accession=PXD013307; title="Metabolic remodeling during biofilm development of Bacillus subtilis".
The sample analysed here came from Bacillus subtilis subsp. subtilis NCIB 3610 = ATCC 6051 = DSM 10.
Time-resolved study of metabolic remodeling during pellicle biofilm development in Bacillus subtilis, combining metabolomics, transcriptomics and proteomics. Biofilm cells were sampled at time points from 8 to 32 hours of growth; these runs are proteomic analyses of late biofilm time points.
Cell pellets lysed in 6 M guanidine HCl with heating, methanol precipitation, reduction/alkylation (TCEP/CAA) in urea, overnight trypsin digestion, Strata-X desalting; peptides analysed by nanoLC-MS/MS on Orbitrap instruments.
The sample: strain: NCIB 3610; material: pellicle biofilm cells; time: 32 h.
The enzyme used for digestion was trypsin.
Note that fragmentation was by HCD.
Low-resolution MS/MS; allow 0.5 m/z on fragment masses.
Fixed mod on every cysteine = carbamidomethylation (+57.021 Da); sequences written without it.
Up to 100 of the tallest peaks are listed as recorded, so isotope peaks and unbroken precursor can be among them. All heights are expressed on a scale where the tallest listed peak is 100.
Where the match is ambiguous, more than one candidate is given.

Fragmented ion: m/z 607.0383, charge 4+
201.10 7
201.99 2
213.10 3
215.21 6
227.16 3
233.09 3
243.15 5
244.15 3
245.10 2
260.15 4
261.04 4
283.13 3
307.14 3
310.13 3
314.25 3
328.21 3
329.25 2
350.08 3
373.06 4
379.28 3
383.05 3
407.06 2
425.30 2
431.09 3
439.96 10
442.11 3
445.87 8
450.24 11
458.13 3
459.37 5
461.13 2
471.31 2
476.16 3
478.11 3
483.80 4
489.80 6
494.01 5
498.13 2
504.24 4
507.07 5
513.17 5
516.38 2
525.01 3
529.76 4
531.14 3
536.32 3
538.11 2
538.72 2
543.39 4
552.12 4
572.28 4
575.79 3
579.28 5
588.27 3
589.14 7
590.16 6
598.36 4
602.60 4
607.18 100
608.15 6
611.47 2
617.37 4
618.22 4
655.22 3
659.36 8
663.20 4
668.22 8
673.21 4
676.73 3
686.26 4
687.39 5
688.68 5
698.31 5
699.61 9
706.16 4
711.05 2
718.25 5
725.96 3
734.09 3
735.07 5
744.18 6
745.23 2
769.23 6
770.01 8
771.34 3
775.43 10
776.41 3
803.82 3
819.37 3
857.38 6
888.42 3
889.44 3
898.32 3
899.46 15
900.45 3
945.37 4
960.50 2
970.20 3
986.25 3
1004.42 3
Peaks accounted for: 260.15 y2; 314.25 b6^2+; 439.96 b12-H2O^3+ or b8^2+; 489.80 b13^3+; 504.24 y4; 617.37 y5; 668.22 b12^2+; 718.25 y6; 734.09 b13^2+; 769.23 b14^2+; 775.43 y7; 776.41 y7 iso1; 888.42 y8
Candidate: ANHSCGHDSHMTMALGTLMLLK
Probability correct: 99%
Monoisotopic mass: 2424.1171 Da | Error: +2.9 ppm | Bond coverage: 9 of 21 | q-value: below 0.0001 | Taxon: Bacillus subtilis | Precursor neutral mass: 2424.124 Da | Stretches of unproven order: A1-G6, H7-T12, M19-L20, L21-K22